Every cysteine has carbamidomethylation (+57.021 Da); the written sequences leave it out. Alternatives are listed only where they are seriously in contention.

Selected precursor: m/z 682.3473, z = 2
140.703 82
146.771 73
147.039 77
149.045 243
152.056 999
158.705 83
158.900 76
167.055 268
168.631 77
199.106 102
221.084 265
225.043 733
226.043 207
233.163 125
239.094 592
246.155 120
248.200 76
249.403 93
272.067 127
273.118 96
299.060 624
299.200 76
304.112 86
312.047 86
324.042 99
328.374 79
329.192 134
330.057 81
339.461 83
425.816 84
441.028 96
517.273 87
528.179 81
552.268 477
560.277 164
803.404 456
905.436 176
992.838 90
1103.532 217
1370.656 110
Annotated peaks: y3 +PGR = 329.192; y5 +ST = 517.273; y9 = 905.436; y11 +PT = 1103.532; y11²⁺ = 552.268; a2 = 233.163
Peptide call: IFPTAESTSTPGR (prob. 0.90)
Calculated monoisotopic mass: 1362.6779 Da | Precursor mass error: +1.5 ppm | Matched intensity: 15% | Backbone bonds with an ion: 4 of 12 | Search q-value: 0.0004 | Species: Caenorhabditis elegans | Neutral mass: 1362.680 Da | Order not shown by the fragments: I1-F2, P3-T4, A5-T8, S9-T10, P11-R13

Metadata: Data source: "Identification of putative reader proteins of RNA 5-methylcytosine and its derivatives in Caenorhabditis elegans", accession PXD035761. The sample is from Caenorhabditis elegans. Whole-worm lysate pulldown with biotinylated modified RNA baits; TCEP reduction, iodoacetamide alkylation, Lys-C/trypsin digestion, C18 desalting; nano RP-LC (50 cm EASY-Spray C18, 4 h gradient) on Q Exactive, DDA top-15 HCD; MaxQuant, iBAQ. Conditions of this sample: material: whole worm lysate, RNA bait pulldown; time: gravid adult; medium: NGM plates with E. coli HB101. Proteolysis: trypsin. Spectrometer: Q Exactive. Fragment m/z values are singly charged equivalents where a charge could be assigned, and as recorded otherwise.